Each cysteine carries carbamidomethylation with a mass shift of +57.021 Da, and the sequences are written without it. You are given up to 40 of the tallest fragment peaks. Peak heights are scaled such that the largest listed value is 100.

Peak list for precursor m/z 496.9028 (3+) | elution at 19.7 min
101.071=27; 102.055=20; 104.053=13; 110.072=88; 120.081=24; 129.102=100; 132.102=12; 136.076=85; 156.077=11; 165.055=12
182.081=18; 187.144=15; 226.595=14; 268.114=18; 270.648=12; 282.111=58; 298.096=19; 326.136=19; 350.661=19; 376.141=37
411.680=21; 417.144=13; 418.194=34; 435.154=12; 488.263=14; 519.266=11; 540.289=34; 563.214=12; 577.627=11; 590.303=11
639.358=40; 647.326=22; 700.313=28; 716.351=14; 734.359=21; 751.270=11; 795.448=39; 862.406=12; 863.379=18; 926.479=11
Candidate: HCHQMGVVHRDL, very strong
Mods: only the fixed ones | Chemical formula: C61H97N23O17S2 | Calculated mass: 1487.6874 Da | Backbone bonds with an ion: 8 of 11 | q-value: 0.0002 | Order not shown by the fragments: H1-C2, H9-D11
Assignments:
ion	m/z
Imm-H	110.072
b4++	282.111
y5	639.358
y7	795.448
b6++	376.141
y4	540.289
Imm-Q	101.071
b2	298.096
Imm-M	104.053
b3-H2O	417.144
y4++	270.648
b4	563.214
y1	132.102
b3	435.154
y8	926.479
b6	751.270
y9-NH3++	519.266

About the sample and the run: Taxon: Homo sapiens. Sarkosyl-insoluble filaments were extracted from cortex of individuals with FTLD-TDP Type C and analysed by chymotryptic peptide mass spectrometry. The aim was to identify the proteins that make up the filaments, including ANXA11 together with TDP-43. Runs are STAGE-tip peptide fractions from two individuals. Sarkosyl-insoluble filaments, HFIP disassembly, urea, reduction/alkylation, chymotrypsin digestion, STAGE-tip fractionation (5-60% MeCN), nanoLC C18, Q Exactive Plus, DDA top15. Sample conditions: material: prefrontal cortex, sarkosyl-insoluble filament extract; clinical group: FTLD-TDP type C; extract: sarkosyl-insoluble, chymotrypsin digest; fraction: 2. Peptides were generated by digestion with chymotrypsin. The spectra come from Q Exactive Plus, and fragmentation was by HCD.